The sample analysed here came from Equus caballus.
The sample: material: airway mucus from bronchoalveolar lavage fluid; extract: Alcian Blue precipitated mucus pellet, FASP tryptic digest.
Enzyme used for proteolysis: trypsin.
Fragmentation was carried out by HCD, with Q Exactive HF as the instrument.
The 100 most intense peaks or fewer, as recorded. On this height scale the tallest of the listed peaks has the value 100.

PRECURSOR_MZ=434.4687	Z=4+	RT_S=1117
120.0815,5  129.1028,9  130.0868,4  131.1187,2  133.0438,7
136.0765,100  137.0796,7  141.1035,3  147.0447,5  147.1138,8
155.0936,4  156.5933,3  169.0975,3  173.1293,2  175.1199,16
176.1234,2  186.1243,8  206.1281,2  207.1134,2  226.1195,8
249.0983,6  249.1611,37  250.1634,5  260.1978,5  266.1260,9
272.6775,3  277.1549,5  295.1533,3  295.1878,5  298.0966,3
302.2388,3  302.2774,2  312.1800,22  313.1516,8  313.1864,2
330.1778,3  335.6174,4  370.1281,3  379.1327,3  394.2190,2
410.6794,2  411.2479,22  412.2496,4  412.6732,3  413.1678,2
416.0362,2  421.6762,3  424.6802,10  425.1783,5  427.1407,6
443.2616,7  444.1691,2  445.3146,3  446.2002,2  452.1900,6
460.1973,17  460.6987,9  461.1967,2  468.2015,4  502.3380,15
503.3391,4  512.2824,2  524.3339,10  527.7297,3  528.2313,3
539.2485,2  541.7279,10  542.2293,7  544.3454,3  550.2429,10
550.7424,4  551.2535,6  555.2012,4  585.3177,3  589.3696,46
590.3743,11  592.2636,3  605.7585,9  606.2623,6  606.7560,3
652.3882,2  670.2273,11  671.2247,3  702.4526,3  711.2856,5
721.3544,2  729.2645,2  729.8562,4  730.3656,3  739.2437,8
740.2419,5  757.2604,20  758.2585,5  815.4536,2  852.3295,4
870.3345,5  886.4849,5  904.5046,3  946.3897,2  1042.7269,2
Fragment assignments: y1-H2O = 129.1028; y1-NH3 = 130.0868; imm C(cam) = 133.0438; imm Y = 136.0765; imm Y M+1 = 137.0796; y1 = 147.1138; a2 = 249.1611; a2 M+1 = 250.1634; y2 = 260.1978; b2 = 277.1549; y5(2+) = 295.1878; int(SGK(+57.02)) = 330.1778; int(C(+57.02)EH) = 427.1407; int(ISGK(+57.02)) = 443.2616; y3 = 445.3146; y4 = 502.3380; y4 M+1 = 503.3391; int(C(+57.02)EHQ) = 555.2012; y10(2+) = 585.3177; y5 = 589.3696; y5 M+1 = 590.3743; y6 = 702.4526; y12(2+) = 729.8562; y8 = 904.5046
Likeliest peptide: YIC(+57.02)EHQDSISGK(+57.02)LK
Estimated confidence: fairly confident
Mods: carbamidomethylation on C3 and carbamidomethylation on K12
Molecular formula: C74H119N21O25S
Theoretical neutral mass: 1733.8407 Da
Intensity explained: 43%
Backbone bonds with an ion: 9 of 13
From protein: Albumin (ALB, P35747)
Observed mass: 1733.846 Da